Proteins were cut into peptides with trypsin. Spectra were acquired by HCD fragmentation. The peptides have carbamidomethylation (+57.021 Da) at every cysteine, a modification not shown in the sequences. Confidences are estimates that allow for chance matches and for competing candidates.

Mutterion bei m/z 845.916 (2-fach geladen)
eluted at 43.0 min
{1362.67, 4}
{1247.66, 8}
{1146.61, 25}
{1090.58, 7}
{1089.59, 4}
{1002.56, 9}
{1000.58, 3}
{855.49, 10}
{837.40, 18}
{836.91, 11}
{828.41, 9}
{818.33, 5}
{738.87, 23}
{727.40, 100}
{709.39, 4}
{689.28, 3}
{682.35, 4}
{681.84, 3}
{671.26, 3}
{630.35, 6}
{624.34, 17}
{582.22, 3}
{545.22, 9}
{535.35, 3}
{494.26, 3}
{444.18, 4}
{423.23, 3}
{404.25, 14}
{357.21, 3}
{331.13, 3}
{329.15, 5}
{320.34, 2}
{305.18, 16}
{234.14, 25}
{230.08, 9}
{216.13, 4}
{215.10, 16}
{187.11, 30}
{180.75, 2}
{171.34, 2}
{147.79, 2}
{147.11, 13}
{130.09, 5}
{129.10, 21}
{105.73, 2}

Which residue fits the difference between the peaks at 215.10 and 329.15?
Taking the difference yields 114.05, in agreement with asparagine (N), residue mass 114.04.

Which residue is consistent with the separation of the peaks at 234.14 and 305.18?
The residue matching the gap of 71.04 is alanine (A), residue mass 71.04.

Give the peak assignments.
y1 +K (147.11), y2 +S (234.14), y3 +A (305.18), y4 +V (404.25), y6 +PE (630.35), y7 +P (727.40), y8 +K (855.49), y9 +F (1002.56), y10 +S (1089.59), y11 +G (1146.61), y12 +T (1247.66), y12^2 (624.34), y13 +D (1362.67), y13^2 (681.84), y14^2 +N (738.87), b2 +DV (215.10), b3 +N (329.15), b4 +D (444.18), b5 +T (545.22), b7 +GS (689.28), y1-H2O (129.10), y1-NH3 (130.09), y2-H2O (216.13), y7-H2O (709.39), b7-H2O (671.26), b8-H2O (818.33), a2 (187.11), parent-H2O^2 (836.91), parent-NH3^2 (837.40), internal ND (230.08), internal NDT (331.13), internal PPEV (423.23), internal PPEVA (494.26)

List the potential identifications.
DVNDTGSFKPPEVASK
Estimated confidence: high, 99%

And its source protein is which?
Tight junction protein 1 (TJP1, Q07157), residues 1284 to 1299.